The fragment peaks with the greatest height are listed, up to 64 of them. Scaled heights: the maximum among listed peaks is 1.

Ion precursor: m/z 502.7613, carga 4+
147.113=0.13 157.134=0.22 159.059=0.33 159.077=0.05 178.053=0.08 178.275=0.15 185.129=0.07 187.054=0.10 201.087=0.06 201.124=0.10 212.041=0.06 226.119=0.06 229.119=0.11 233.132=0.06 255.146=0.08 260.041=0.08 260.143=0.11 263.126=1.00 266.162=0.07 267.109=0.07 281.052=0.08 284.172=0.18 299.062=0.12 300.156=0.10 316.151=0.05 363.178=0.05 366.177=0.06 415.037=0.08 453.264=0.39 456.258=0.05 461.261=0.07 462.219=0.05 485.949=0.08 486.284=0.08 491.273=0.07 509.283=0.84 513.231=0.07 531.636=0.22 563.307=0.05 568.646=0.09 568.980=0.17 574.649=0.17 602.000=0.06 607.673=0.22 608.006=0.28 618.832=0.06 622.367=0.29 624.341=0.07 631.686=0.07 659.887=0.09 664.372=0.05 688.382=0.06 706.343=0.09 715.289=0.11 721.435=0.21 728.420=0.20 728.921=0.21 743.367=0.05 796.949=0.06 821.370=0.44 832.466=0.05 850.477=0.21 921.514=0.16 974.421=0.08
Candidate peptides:
#1 MKPGATGESDLAEVLPQHK (confidence 99%)
Modified residues: none | Formula: C86H142N24O29S | Calculated mass: 2007.0095 Da | Precursor error: +3.3 ppm | Intensity explained: 32% | Backbone bonds with an ion: 10 of 18 | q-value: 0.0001 | From protein: Acyl-CoA dehydrogenase family member 11 (ACAD11, Q709F0) | Position in protein: 1-19 | Precursor neutral mass: 2007.016 Da | Order taken from the database: M1-K2, P3-E8, S9-D10, P16-Q17
Assignments: y(1) (147.113), y(2) (284.172), y(4) (509.283), y(4)^2+ (255.146), y(5) (622.367), y(6) (721.435), y(7) (850.477), y(8) (921.514), y(8)^2+ (461.261), y(11)^2+ (618.832), b(2) (260.143), b(10) (974.421), y(2)-H2O (266.162), y(4)-H2O (491.273), y(7)-H2O (832.466), internal-PGA (226.119), internal-DLA (300.156), internal-SDL (316.151), internal-PQH (363.178), internal-PGATGE (513.231)

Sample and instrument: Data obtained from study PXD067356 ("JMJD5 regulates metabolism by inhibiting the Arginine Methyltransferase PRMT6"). The study covers Homo sapiens and Mus musculus. Digestion of the proteins employed trypsin. Instrument = Orbitrap Fusion Lumos; fragmentation = HCD.